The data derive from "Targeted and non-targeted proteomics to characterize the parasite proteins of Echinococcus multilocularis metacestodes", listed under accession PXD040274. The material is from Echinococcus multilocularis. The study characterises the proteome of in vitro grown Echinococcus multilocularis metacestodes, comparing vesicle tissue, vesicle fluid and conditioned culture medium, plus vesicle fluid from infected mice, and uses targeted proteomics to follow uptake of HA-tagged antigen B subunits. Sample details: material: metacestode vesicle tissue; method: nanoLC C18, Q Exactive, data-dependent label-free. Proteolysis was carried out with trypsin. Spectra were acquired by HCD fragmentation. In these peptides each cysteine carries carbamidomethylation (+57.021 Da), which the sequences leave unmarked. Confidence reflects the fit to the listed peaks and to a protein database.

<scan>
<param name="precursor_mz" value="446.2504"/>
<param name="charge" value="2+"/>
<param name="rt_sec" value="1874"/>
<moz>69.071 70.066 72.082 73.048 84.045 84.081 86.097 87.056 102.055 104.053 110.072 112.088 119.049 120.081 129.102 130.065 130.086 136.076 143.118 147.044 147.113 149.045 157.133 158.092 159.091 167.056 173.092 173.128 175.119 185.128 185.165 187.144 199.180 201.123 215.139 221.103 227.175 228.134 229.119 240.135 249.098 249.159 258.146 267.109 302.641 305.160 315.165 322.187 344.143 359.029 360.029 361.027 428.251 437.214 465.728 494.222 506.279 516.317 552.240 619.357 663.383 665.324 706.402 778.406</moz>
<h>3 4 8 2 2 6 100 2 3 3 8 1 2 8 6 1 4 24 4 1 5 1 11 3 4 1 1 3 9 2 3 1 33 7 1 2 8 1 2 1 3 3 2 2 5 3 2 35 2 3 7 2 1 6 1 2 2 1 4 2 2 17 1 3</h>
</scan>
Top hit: IILDDFR - 99%
Modifications: none
Calculated monoisotopic mass: 890.4862 Da
Error: +0.1 ppm
Share of listed intensity explained: 60%
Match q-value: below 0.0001
Protein match: dolichyl-diphosphooligosaccharide--protein glycotransferase (EmuJ_000181500, A0A087W0G7)
Protein positions: 544-550
Protein's organism: Echinococcus multilocularis
Precursor neutral mass: 890.486 Da
Annotated peaks: {"86.10": "imm(L/I)", "322.19": "y2+", "199.18": "a2+", "665.32": "y5+", "175.12": "y1+", "227.18": "b2+", "120.08": "imm(F)", "201.12": "internal-LD-CO", "437.21": "y3+", "552.24": "y4+", "778.41": "y6+", "158.09": "y1-NH3+", "305.16": "y2-NH3+", "344.14": "internal-LDD", "229.12": "internal-LD", "112.09": "imm(R-NH3)"}